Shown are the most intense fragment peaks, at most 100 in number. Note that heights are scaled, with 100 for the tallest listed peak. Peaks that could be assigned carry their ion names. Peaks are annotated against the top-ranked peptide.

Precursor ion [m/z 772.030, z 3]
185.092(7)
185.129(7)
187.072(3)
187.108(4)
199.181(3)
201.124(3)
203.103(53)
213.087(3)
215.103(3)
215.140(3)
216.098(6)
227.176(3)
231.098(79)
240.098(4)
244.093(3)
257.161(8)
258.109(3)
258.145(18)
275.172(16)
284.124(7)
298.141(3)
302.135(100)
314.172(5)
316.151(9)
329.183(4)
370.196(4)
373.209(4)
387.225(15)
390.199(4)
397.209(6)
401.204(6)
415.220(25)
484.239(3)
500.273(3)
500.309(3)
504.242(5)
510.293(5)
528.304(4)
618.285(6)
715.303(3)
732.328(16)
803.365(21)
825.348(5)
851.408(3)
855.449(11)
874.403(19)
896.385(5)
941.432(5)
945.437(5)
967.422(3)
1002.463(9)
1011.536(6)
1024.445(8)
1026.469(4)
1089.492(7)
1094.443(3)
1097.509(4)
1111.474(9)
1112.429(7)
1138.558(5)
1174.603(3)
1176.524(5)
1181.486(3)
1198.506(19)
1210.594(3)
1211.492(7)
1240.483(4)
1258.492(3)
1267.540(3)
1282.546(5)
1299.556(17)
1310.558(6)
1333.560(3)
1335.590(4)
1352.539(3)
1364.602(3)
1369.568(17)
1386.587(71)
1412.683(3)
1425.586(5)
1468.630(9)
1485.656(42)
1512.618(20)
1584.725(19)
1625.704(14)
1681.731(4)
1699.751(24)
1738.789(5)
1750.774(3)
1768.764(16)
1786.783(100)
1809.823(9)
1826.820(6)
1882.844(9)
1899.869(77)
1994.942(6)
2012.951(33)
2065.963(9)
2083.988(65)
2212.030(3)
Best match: unknown
Neutral mass: 2313.068 Da

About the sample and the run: The analysed material came from Saccharomyces cerevisiae. Recorded for this sample: material: affinity pull-down eluate. Digestion enzyme: trypsin. The measurements were made on Orbitrap Fusion Lumos. Fragment m/z values are singly charged equivalents where a charge could be assigned, and as recorded otherwise.